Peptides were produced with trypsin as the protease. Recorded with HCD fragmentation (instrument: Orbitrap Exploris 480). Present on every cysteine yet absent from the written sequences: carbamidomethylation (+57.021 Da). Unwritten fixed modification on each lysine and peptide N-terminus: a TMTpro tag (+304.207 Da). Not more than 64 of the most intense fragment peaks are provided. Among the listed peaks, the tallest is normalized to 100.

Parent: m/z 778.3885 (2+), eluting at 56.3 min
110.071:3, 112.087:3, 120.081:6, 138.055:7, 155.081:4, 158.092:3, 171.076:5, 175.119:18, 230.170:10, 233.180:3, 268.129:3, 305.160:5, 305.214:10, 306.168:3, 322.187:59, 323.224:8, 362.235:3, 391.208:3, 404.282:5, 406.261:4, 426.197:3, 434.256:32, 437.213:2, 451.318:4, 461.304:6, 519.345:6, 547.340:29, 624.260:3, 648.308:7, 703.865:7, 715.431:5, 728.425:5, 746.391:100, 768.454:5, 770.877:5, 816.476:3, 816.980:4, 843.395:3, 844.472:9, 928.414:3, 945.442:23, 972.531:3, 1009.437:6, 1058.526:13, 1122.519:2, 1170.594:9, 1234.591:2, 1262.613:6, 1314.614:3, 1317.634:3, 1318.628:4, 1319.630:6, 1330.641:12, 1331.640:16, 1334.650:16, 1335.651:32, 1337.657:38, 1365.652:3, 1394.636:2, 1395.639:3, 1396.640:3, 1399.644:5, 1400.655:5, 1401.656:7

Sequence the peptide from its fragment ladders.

With a charge of 2+, the precursor at m/z 778.3885 amounts to 1554.762 Da as a neutral molecule.

y ladder, starting at 19.018 for water plus a proton, read from the C-terminus:
y1 175.119: +156.101 = R
y2 322.187: +147.068 = F
y3 437.213: +115.026 = D
y 1009.437: +572.224 = a gap (residues unknown)
y 1122.519: +113.082 = L/I
From the final y ion to the full peptide (MH+): 433.25 = E with the terminal +304.21

b series, read from the N-terminus, starting from a proton (1.007):
b1 434.256: +433.249 = E with the terminal +304.21
b2 547.340: +113.084 = L/I
b4 715.431: +168.091 = possibly A + P
b5 844.472: +129.041 = E
b6 972.531: +128.059 = Q
b8 1234.591: +262.060 = possibly D + M(+15.99)
What is left from the last b ion to MH+ less water: 303.17 = possibly F + R

Between the cleavages of b 972.531 and y 437.213, by the precursor mass: 147.03 = M(+15.99)

The steps fix EL<gap 168.091>EQM(ox)DFR, where a mass stands for residues that they leave open. I and L are not distinguished.

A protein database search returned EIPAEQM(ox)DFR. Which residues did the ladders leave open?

168.091 = PA (calculated 168.090)
Peptide mass: 1554.767 Da (calculated).

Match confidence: firm
What each peak is: 175.12 [y1]; 322.19 [y2]; 437.21 [y3]; 1009.44 [y8]; 1122.52 [y9]; 434.26 [b1]; 547.34 [b2]; 715.43 [b4]; 844.47 [b5]; 972.53 [b6]; 1234.59 [b8]; 158.09 [y1-NH3]; 305.16 [y2-NH3]; 648.31 [y5-CH4SO]; 945.44 [y8-CH4SO]; 1058.53 [y9-CH4SO]; 1170.59 [b8-CH4SO]; 406.26 [a1]; 519.35 [a2]; 816.48 [a5]; 746.39 [precursor-CH4SO 2+]; 426.20 [internal PAEQ]; 112.09 [immonium R-NH3]; 120.08 [immonium F]; 305.21 [cleaved tag]